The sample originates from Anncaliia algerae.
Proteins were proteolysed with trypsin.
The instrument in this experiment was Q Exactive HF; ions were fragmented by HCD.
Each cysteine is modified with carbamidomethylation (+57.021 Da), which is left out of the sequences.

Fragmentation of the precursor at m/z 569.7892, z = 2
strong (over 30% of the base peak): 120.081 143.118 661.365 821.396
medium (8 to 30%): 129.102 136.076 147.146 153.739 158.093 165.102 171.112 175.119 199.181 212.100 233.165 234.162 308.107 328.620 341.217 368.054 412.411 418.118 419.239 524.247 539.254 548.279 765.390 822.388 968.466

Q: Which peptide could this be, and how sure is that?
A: GIFCIEPFR (prob. 0.99)

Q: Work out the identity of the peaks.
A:
F immonium	120.081
a2	143.118
y1-NH3	158.093
b2	171.112
y1	175.119
int(FC)	308.107
y3	419.239
y4	548.279
y5	661.365
y6	821.396
y7	968.466

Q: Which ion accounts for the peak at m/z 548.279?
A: You are looking at y4 at m/z 548.279, which corresponds to the last 4 residues (EPFR), charge 1+.

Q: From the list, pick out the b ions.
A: b2.

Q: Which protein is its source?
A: P-type ATPase A domain-containing protein (H312_02498, A0A059EZE5), residues 426 to 434.